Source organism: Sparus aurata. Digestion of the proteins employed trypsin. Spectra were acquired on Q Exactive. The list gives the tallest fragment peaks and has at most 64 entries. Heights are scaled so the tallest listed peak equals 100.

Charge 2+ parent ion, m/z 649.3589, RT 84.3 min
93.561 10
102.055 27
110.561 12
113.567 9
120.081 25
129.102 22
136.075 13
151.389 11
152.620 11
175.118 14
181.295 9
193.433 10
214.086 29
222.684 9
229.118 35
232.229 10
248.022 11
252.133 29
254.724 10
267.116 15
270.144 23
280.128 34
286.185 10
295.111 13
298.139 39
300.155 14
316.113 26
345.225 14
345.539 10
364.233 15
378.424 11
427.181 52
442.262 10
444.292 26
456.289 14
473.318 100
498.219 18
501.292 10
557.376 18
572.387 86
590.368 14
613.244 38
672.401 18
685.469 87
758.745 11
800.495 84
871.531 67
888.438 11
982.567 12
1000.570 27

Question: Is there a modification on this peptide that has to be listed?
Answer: Yes, namely cyclisation to pyroglutamate on the N-terminus.

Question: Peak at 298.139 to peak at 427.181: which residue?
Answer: The gap is 129.042, which matches glutamate (E), residue mass 129.043.

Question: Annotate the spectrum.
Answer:
473.318  y4
572.387  y5 +V
685.469  y6 +I
800.495  y7 +D
871.531  y8 +A
1000.570  y9 +E
298.139  b3 +[-17.0265]-QSV
427.181  b4 +E
498.219  b5 +A
613.244  b6 +D
129.102  y1-18
286.185  y2-17
456.289  y4-17
982.567  y9-18
280.128  b3-18
270.144  a3
229.118  int. VE
300.155  int. VEA
316.113  int. EAD
102.055  E immonium

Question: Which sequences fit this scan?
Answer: [-17.0265]-QSVEADIVGLRK (prob. 99%)

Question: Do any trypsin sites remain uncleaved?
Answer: The missed-cleavage count is 1, with no cut after R11.

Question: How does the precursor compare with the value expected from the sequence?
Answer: With a calculated m/z of 649.3592, the error comes to -0.4 ppm.

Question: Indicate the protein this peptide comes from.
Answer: Keratin 18a, tandem duplicate 1 (LOC115585319, A0A671U6B7), residues 177 to 188.